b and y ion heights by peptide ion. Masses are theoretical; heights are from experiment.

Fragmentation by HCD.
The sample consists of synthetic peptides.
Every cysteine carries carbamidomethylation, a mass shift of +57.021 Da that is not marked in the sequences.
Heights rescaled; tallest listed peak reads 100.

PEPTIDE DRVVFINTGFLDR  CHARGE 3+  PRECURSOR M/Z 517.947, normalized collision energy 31
* (175.119 27) [y1]
* (202.119 2) [y3++]
* (272.135 2) [b2]
* (275.653 4) [y4++]
* (290.146 13) [y2]
* (309.174 3) [b5++]
* (354.687 3) [y6++]
* (371.204 4) [b3]
* (403.230 28) [y3]
* (470.272 30) [b4]
* (473.261 3) [b8++]
* (550.298 27) [y4]
* (607.320 58) [y5]
* (617.341 100) [b5]
* (708.367 28) [y6]
* (730.425 38) [b6]
* (822.410 22) [y7]
* (844.468 26) [b7]
* (1002.537 3) [b9]

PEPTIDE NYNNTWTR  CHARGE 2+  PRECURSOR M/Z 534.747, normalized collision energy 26
* (175.119 11) [y1]
* (276.167 12) [y2]
* (278.114 31) [b2]
* (462.246 11) [y3]
* (477.725 12) [y7++]
* (563.294 11) [y4]
* (677.337 21) [y5]
* (791.379 100) [y6]
* (954.443 6) [y7]

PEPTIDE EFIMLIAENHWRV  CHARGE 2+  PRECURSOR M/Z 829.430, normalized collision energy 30
* (274.187 15) [y2]
* (277.118 76) [b2]
* (390.202 75) [b3]
* (460.267 22) [y3]
* (521.243 29) [b4]
* (569.312 11) [y9++]
* (597.326 12) [y4]
* (634.327 28) [b5]
* (634.832 23) [y10++]
* (691.374 25) [y11++]
* (711.369 19) [y5]
* (770.890 23) [b12++]
* (840.411 29) [y6]
* (911.448 100) [y7]
* (1024.532 84) [y8]
* (1137.616 56) [y9]
* (1268.657 48) [y10]
* (1381.741 14) [y11]

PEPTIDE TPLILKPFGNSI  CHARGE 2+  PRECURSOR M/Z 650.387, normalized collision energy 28
* (132.102 6) [y1]
* (199.108 33) [b2]
* (219.134 21) [y2]
* (312.192 76) [b3]
* (333.177 2) [y3]
* (425.276 45) [b4]
* (484.302 2) [b9++]
* (537.267 2) [y5]
* (538.360 19) [b5]
* (541.324 4) [b10++]
* (551.337 3) [y10++]
* (584.840 13) [b11++]
* (599.863 38) [y11++]
* (634.320 65) [y6]
* (666.455 8) [b6]
* (762.414 49) [y7]
* (875.499 100) [y8]
* (910.576 6) [b8]
* (967.598 5) [b9]
* (988.583 60) [y9]
* (1081.641 11) [b10]
* (1101.667 38) [y10]
* (1168.672 5) [b11]
* (1198.719 3) [y11]

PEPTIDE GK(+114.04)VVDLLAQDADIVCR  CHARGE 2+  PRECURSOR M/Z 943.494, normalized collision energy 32
* (175.119 11) [y1]
* (300.167 24) [b2]
* (335.150 12) [y2]
* (399.235 42) [b3]
* (434.218 13) [y3]
* (498.303 16) [b4]
* (547.302 38) [y4]
* (613.330 7) [b5]
* (662.329 8) [y5]
* (726.414 14) [b6]
* (733.366 38) [y6]
* (839.499 9) [b7]
* (848.393 26) [y7]
* (910.536 6) [b8]
* (976.452 37) [y8]
* (1038.594 2) [b9]
* (1047.489 100) [y9]
* (1160.573 65) [y10]
* (1273.657 38) [y11]
* (1388.684 64) [y12]
* (1487.752 52) [y13]
* (1586.821 24) [y14]

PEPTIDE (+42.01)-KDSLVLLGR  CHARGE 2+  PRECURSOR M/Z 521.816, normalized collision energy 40
* (171.113 41) [b1]
* (175.119 24) [y1]
* (232.140 20) [y2]
* (286.140 41) [b2]
* (345.224 22) [y3]
* (373.172 13) [b3]
* (458.309 49) [y4]
* (486.256 3) [b4]
* (557.377 74) [y5]
* (585.324 2) [b5]
* (670.461 35) [y6]
* (757.493 74) [y7]
* (811.492 1) [b7]
* (872.520 100) [y8]

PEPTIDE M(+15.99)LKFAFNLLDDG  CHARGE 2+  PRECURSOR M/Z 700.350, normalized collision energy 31
* (191.066 27) [y2]
* (261.127 10) [b2]
* (306.093 20) [y3]
* (377.701 3) [b6++]
* (389.222 8) [b3]
* (419.177 13) [y4]
* (434.723 67) [b7++]
* (491.265 31) [b8++]
* (536.290 9) [b4]
* (607.327 15) [b5]
* (754.396 23) [b6]
* (868.439 100) [b7]
* (981.523 54) [b8]
* (1094.607 7) [b9]
* (1209.634 4) [b10]

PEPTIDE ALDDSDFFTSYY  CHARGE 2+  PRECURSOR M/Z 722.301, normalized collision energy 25
* (182.081 100) [y1]
* (185.128 16) [b2]
* (300.155 4) [b3]
* (345.145 60) [y2]
* (415.182 8) [b4]
* (432.177 10) [y3]
* (502.214 6) [b5]
* (533.224 12) [y4]
* (617.241 8) [b6]
* (680.293 9) [y5]
* (764.310 25) [b7]
* (911.378 23) [b8]
* (1012.426 10) [b9]
* (1099.458 12) [b10]

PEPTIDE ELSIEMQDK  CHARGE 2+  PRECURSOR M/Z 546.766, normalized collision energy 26
* (147.113 5) [y1]
* (243.134 20) [b2]
* (262.140 10) [y2]
* (330.166 9) [b3]
* (382.186 9) [y6++]
* (390.198 11) [y3]
* (425.702 7) [y7++]
* (443.250 2) [b4]
* (482.244 3) [y8++]
* (521.239 37) [y4]
* (650.281 100) [y5]
* (763.365 25) [y6]
* (850.398 82) [y7]
* (963.482 2) [y8]

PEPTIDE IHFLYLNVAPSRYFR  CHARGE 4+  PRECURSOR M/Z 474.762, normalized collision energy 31
* (175.119 8) [y1]
* (251.150 13) [b2]
* (275.817 4) [y6+++]
* (364.696 2) [y5++]
* (398.219 33) [b3]
* (413.222 80) [y6++]
* (448.741 71) [y7++]
* (451.250 1) [b7++]
* (485.251 2) [y3]
* (498.275 50) [y8++]
* (511.303 28) [b4]
* (555.296 100) [y9++]
* (611.838 14) [y10++]
* (674.366 42) [b5]
* (693.370 2) [y11++]
* (787.450 8) [b6]
* (825.437 2) [y6]
* (901.493 9) [b7]

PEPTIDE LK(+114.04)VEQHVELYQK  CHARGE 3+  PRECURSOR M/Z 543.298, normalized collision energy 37
* (147.113 100) [y1]
* (275.171 46) [y2]
* (356.229 23) [b2]
* (425.233 43) [b6++]
* (438.235 50) [y3]
* (455.298 22) [b3]
* (458.748 31) [y7++]
* (474.767 11) [b7++]
* (539.288 81) [b8++]
* (551.319 25) [y4]
* (584.340 11) [b4]
* (587.299 14) [y9++]
* (595.830 15) [b9++]
* (636.833 46) [y10++]
* (680.361 81) [y5]
* (712.399 30) [b5]
* (779.430 62) [y6]
* (849.458 20) [b6]
* (916.489 41) [y7]
* (1077.569 28) [b8]
* (1173.590 17) [y9]
* (1190.653 12) [b9]

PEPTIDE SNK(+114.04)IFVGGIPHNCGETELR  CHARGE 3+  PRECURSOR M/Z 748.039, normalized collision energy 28
* (175.119 8) [y1]
* (202.082 5) [b2]
* (288.203 11) [y2]
* (444.220 33) [b3]
* (518.293 4) [y4]
* (557.304 22) [b4]
* (558.249 9) [y9++]
* (606.775 82) [y10++]
* (647.336 4) [y5]
* (663.317 3) [y11++]
* (691.828 11) [y12++]
* (704.357 9) [y6]
* (720.338 64) [y13++]
* (769.880 36) [b13++]
* (803.441 7) [b6]
* (843.407 100) [y15++]
* (864.388 9) [y7]
* (899.949 46) [y16++]
* (917.484 4) [b8]
* (978.431 17) [y8]
* (1021.018 8) [y17++]
* (1030.568 6) [b9]
* (1115.490 5) [y9]
* (1212.543 49) [y10]

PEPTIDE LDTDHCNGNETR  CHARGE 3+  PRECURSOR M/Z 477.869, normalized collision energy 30
* (175.119 8) [y1]
* (229.118 18) [b2]
* (276.167 22) [y2]
* (405.209 7) [y3]
* (494.207 42) [y8++]
* (519.252 7) [y4]
* (551.720 12) [y9++]
* (576.274 14) [y5]
* (602.244 56) [y10++]
* (659.757 100) [y11++]
* (690.317 14) [y6]
* (850.347 29) [y7]
* (987.406 3) [y8]

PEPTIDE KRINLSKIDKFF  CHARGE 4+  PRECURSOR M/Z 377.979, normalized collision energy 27
* (166.086 100) [y1]
* (256.669 2) [b4++]
* (285.203 2) [b2]
* (313.155 28) [y2]
* (313.211 10) [b5++]
* (333.195 4) [y8+++]
* (335.184 14) [y5++]
* (356.727 10) [b6++]
* (398.287 8) [b3]
* (399.231 8) [y6++]
* (399.587 10) [b10+++]
* (420.774 26) [b7++]
* (441.250 16) [y3]
* (442.747 38) [y7++]
* (448.610 22) [b11+++]
* (460.938 44) [y11+++]
* (477.316 6) [b8++]
* (499.289 18) [y8++]
* (512.330 8) [b4]
* (534.830 30) [b9++]
* (556.277 72) [y4]
* (598.877 18) [b10++]
* (612.853 6) [y10++]
* (625.414 10) [b5]
* (669.361 28) [y5]
* (712.446 24) [b6]
* (797.456 4) [y6]
* (840.541 2) [b7]
* (884.488 6) [y7]